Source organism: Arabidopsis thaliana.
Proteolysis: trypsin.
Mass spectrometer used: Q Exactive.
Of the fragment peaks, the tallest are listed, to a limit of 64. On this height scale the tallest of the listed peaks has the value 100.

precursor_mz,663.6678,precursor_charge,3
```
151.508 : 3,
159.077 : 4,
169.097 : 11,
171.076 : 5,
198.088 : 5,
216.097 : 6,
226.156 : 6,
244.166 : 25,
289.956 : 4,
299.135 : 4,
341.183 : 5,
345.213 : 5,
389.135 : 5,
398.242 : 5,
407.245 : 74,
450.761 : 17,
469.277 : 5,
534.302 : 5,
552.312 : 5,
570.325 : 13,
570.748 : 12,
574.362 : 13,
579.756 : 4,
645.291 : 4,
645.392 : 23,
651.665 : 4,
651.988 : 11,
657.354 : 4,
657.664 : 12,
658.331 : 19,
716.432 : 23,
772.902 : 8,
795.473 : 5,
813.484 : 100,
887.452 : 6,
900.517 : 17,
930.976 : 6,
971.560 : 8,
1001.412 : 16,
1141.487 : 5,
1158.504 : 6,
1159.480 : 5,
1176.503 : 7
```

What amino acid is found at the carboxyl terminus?
That is lysine (K).

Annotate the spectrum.
mz,ion
244.166,y(2)+ +PK
345.213,y(3)+ +T
574.362,y(5)+ +TK
645.392,y(6)+ +A
716.432,y(7)+ +A
813.484,y(8)+ +P
407.245,y(8)++
900.517,y(9)+ +S
450.761,y(9)++
971.560,y(10)+ +A
772.902,y(16)++
887.452,y(18)++ +TQ
930.976,y(19)++ +S
216.097,b(2)+ +QS
1176.503,b(12)+
226.156,y(2)-H2O+
795.473,y(8)-H2O+
398.242,y(8)-H2O++
198.088,b(2)-H2O+
299.135,b(3)-H2O+
1001.412,b(10)-NH3+
1158.504,b(12)-H2O+
1159.480,b(12)-NH3+
579.756,b(12)-H2O++
657.664,precursor-H2O+++
159.077,int(AS)
169.097,int(PA)
341.183,int(PAAT)
469.277,int(PAATK)
570.325,int(PAATKT)

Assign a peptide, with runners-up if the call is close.
QSTQGKSDGEASPAATKTPK
Confidence in the match: firm, 99%

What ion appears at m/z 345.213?
m/z 345.213 is assigned as y(3)+, that is, the last 3 residues (TPK), charge 1+.